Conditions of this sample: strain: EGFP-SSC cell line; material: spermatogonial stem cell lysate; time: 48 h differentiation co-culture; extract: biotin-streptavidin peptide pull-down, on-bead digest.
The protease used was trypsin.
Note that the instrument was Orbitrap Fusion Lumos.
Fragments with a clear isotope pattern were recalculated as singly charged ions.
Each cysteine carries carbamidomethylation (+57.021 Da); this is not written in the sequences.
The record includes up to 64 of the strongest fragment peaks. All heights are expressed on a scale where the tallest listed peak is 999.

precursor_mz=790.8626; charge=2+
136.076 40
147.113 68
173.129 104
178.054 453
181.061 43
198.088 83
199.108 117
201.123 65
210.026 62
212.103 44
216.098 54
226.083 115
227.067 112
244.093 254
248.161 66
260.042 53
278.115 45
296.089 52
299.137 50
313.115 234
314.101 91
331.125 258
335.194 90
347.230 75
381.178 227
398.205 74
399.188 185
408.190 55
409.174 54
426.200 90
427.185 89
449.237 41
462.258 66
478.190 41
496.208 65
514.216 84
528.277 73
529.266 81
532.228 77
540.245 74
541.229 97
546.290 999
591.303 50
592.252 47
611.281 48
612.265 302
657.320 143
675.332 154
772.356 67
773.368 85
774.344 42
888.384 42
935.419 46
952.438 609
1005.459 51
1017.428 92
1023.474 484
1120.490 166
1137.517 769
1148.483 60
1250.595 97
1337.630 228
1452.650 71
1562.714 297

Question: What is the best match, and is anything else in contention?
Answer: QDSINAYNEPNSTK 99%

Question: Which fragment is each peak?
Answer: 546.290 is y5; 1137.517 is y10; 952.438 is y8; 1023.474 is y9; 612.265 is b6-NH3; 331.125 is b3; 244.093 is b2; 313.115 is b3-H2O; 1337.630 is y12; 1120.490 is y10-NH3; 675.332 is y6; 657.320 is y6-H2O; 226.083 is b2-H2O; 227.067 is b2-NH3; 173.129 is internal SI-CO; 1250.595 is y11; 541.229 is b5-NH3; 1017.428 is b9-H2O; 314.101 is b3-NH3; 426.200 is b4-H2O; 335.194 is y3; 427.185 is b4-NH3; 529.266 is y5-NH3; 540.245 is b5-H2O; 528.277 is y5-H2O; 1452.650 is y13; 147.113 is y1; 248.161 is y2; 201.123 is internal SI; 216.098 is a2; 1005.459 is y9-H2O; 299.137 is internal PNS; 611.281 is b6-H2O; 935.419 is y8-NH3; 278.115 is internal YN; 212.103 is internal PN; 888.384 is b8-H2O; 774.344 is b7-H2O; 449.237 is y4; 478.190 is internal AYNE; 136.076 is immonium Y

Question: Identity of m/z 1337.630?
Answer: The peak at m/z 1337.630 is y12: the last 12 residues (SINAYNEPNSTK), charge 1+.